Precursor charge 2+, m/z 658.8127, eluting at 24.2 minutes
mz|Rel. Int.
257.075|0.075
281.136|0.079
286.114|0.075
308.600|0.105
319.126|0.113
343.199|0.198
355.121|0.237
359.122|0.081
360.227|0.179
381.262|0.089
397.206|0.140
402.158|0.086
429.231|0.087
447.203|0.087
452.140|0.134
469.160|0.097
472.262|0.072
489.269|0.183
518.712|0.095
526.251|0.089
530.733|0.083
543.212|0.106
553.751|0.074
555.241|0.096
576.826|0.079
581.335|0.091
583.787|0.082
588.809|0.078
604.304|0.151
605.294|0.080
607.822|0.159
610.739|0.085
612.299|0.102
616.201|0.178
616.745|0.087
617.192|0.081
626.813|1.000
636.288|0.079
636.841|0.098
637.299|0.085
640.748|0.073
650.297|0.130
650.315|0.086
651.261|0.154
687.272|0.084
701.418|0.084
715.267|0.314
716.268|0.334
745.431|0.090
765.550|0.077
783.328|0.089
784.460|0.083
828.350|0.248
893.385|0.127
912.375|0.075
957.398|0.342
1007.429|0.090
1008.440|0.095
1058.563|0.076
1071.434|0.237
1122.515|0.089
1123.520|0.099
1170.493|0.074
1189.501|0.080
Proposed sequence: (cam)-HC(cam)NM(ox)VLENVK
Conf.: low
Runners-up: H(cam)C(cam)NM(ox)VLENVK [very low]
Protein's organism: Homo sapiens
Peak assignments for the first candidate: 343.20 (y3-NH3); 355.12 (b2); 360.23 (y3); 452.14 (b3-NH3); 469.16 (b3); 489.27 (y4); 616.20 (b4); 626.81 (prec-CH4SO²⁺); 650.30 (prec-NH3²⁺); 687.27 (a5); 701.42 (y6); 715.27 (b5); 784.46 (y7-CH4SO); 828.35 (b6); 957.40 (b7); 1071.43 (b8); 1122.52 (y9); 1123.52 (y9 13C); 1170.49 (b9)

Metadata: Material from Homo sapiens was analysed. Recorded for this sample: strain: FreeStyle 293-F; material: cells; treatment: vehicle (DMSO); time: 10 min. Proteins were digested with trypsin.